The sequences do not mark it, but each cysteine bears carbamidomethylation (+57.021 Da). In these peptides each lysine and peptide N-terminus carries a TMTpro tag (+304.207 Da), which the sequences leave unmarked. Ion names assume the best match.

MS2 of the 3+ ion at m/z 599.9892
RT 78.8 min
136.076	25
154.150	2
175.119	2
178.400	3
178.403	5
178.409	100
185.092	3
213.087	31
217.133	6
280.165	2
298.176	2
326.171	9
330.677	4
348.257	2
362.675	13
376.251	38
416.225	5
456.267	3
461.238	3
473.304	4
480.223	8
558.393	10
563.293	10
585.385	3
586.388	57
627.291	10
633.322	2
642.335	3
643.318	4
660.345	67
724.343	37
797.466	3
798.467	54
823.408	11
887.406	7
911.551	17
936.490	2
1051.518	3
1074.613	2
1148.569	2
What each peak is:
mz,ion
175.119,y1+ +R
480.223,y4+ +GTM(+15.99)
627.291,y5+ +F
724.343,y6+ +P
362.675,y6++
887.406,y7+ +Y
376.251,b1+ +A
473.304,b2+ +P
586.388,b3+ +L
798.467,b5+ +PD
911.551,b6+ +L
1074.613,b7+ +Y
416.225,y4-CH4SO+
563.293,y5-CH4SO+
660.345,y6-CH4SO+
330.677,y6-CH4SO++
823.408,y7-CH4SO+
936.490,y8-CH4SO+
1051.518,y9-CH4SO+
1148.569,y10-CH4SO+
348.257,a1+
558.393,a3+
185.092,int PD-CO
213.087,int PD
326.171,int LPD
136.076,immonium Y
Peptide matches: {"APLPDLYPFGTM(+15.99)R": "99%"}
Mods: oxidation on M12; Bond coverage: 9 of 12; Protein match: Probable ATP-dependent RNA helicase DDX17 (DDX17, Q92841); Species: Homo sapiens; Precursor neutral mass: 1796.946 Da

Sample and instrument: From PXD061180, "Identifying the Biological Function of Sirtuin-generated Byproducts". Origin (species): Homo sapiens. Experimental condition: strain: HCT116; material: cell lysate; extract: soluble fraction after 48-58 °C heat gradient; multiplexed treatments: water control, O-acetyl-ADP-ribose, ADP-ribose, nicotinamide, NAD, AMP (1 mM each). The enzyme used for digestion was trypsin. These are HCD spectra acquired on Orbitrap Fusion Lumos.